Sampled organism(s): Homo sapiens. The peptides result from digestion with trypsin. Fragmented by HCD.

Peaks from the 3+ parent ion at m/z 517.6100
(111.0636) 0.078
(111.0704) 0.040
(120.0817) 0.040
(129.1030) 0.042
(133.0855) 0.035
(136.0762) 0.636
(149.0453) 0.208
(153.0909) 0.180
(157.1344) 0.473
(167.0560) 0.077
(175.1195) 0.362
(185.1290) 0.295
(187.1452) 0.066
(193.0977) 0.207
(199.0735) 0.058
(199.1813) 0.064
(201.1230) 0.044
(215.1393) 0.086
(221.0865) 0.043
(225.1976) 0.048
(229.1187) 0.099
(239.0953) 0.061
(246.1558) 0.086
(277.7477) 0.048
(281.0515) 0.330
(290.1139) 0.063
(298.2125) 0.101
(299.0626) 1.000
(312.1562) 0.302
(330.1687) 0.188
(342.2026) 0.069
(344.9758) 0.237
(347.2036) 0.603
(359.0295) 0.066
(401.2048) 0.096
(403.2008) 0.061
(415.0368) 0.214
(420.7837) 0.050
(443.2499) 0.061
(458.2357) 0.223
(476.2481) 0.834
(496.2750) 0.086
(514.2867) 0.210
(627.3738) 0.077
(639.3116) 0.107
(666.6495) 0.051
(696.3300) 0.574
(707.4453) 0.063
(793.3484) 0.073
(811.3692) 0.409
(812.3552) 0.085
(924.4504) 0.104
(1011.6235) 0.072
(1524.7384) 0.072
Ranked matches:
  ALIDTLLDGYETAR (99%)
Modifications: none
Monoisotopic mass: 1549.7988 Da
Mass error: +6.0 ppm
Explained intensity: 63%
Source protein: Protein C1orf43 (C1orf43, Q9BWL3)
Taxon: Homo sapiens
Precursor neutral mass: 1549.808 Da
Peak annotations: 136.0762 is Imm-Y, 157.1344 is a2, 175.1195 is y1, 185.1290 is b2, 187.1452 is internal TL-CO, 201.1230 is internal ID-CO, 215.1393 is internal TL, 229.1187 is internal ID, 246.1558 is y2, 298.2125 is b3, 312.1562 is internal IDT-H2O, 330.1687 is internal IDT, 342.2026 is internal LID, 347.2036 is y3, 443.2499 is internal LIDT, 458.2357 is y4-H2O, 476.2481 is y4, 496.2750 is b5-H2O, 514.2867 is b5, 627.3738 is b6, 639.3116 is y5, 696.3300 is y6, 793.3484 is y7-H2O, 811.3692 is y7, 924.4504 is y8